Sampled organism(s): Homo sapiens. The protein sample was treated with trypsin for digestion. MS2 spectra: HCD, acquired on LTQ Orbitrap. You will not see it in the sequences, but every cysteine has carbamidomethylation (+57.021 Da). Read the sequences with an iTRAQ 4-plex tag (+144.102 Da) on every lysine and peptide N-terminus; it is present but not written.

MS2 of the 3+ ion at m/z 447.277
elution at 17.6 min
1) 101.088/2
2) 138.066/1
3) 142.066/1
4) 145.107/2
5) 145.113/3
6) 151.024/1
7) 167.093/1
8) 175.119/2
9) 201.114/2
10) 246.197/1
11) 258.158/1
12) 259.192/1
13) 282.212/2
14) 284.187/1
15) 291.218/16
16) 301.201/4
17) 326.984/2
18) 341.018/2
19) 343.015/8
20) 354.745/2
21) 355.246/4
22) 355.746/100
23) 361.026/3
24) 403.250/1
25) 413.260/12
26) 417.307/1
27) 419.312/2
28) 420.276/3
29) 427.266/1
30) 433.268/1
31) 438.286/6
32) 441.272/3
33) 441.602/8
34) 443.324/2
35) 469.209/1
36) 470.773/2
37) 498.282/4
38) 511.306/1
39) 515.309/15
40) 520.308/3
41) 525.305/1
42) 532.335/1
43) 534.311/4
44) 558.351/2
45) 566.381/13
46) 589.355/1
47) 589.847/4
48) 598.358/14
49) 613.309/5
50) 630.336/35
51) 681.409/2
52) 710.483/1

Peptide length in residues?
7 residues.

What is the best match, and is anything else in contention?
RVDDFKK
Match confidence: 90%

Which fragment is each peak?
* 291.218 = y1
* 282.212 = y2(2+)
* 710.483 = y3
* 355.746 = y3(2+)
* 413.260 = y4(2+)
* 470.773 = y5(2+)
* 520.308 = y6(2+)
* 515.309 = b3
* 258.158 = b3(2+)
* 630.336 = b4
* 525.305 = b6(2+)
* 511.306 = y6-H2O(2+)
* 498.282 = b3-NH3
* 613.309 = b4-NH3
* 441.272 = precursor-H2O(3+)
* 441.602 = precursor-NH3(3+)
* 420.276 = internal-FK

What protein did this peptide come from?
Caveolae-associated protein 1 (CAVIN1, Q6NZI2), residues 228 to 234.

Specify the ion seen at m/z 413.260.
The ion at m/z 413.260 is y4(2+), corresponding to the last 4 residues (DFKK), charge 2+.